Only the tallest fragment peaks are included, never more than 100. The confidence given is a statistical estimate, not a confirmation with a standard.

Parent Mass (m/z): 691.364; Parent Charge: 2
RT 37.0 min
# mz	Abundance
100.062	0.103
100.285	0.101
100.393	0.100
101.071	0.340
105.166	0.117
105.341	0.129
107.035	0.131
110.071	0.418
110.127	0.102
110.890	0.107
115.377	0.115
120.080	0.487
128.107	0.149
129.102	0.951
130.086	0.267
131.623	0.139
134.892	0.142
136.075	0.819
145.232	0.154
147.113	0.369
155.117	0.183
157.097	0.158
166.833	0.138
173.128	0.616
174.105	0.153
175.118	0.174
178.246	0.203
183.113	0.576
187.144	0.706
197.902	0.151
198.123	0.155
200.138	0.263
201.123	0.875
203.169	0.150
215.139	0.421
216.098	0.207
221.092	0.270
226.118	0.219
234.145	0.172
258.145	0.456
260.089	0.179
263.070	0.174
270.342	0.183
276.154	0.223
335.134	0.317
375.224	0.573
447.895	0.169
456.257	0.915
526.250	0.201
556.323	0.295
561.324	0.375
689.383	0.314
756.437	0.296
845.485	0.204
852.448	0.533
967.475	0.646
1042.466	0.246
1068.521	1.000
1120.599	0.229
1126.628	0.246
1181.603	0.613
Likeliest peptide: VTLTDYQSVVEK, 0.99
Formula: C61H100N14O22
Theoretical neutral mass: 1380.7137 Da
Protein match: Orotate phosphoribosyltransferase (pyrE, A0A2G9IHA2)
Taxon: Prevotella intermedia
Specificity: one end was not made by the enzyme
Residues whose order the peaks leave open: V1-T2, S8-V9
Fragment matches: 147.113 y1, 276.154 y2, 375.224 y3, 561.324 y5, 689.383 y6, 852.448 y7, 967.475 y8, 1068.521 y9, 1181.603 y10, 201.123 b2, 129.102 y1-H2O, 130.086 y1-NH3, 258.145 y2-H2O, 526.250 y9-NH3²⁺, 183.113 b2-H2O, 173.128 a2, 187.144 int(TL-CO), 215.139 int(TL), 216.098 int(QS), 101.071 immonium Q, 136.075 immonium Y

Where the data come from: Organism(s): Prevotella intermedia ATCC 25611 = DSM 20706. Recorded for this sample: strain: ATCC 25611; medium: brain-heart infusion and tryptic soy broth with hemin, vitamin K and cysteine; time: 24 h growth. Enzymatic digestion was performed using trypsin. These spectra were measured on Orbitrap Fusion Lumos.